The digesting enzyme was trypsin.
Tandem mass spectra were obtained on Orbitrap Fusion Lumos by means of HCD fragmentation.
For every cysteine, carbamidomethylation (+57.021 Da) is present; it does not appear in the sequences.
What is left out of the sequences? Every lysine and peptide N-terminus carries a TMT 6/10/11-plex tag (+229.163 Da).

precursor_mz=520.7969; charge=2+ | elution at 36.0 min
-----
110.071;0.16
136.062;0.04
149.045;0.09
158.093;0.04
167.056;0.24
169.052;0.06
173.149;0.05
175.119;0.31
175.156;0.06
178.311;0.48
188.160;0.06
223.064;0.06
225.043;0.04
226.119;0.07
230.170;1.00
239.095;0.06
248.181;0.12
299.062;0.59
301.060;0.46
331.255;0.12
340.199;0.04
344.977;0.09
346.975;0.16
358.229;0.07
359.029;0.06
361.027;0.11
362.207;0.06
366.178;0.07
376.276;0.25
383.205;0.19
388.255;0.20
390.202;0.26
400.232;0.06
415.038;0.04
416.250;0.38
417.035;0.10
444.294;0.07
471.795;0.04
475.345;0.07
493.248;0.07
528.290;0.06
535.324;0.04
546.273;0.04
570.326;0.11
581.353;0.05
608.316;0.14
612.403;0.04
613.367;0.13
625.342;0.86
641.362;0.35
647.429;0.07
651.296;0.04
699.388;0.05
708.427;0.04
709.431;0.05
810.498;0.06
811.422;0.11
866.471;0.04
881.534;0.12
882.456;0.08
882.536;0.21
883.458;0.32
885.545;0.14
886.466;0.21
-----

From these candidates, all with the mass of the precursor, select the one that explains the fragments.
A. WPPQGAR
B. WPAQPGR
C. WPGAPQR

Answer: C

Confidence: highly likely
Peak assignments: {"175.119": "y1", "400.232": "y3", "528.290": "y5", "625.342": "y6", "416.250": "b1", "570.326": "b3", "641.362": "b4", "866.471": "b6", "158.093": "y1-NH3", "383.205": "y3-NH3", "608.316": "y6-NH3", "388.255": "a1", "613.367": "a4", "226.119": "int. PGA", "230.170": "intact tag"}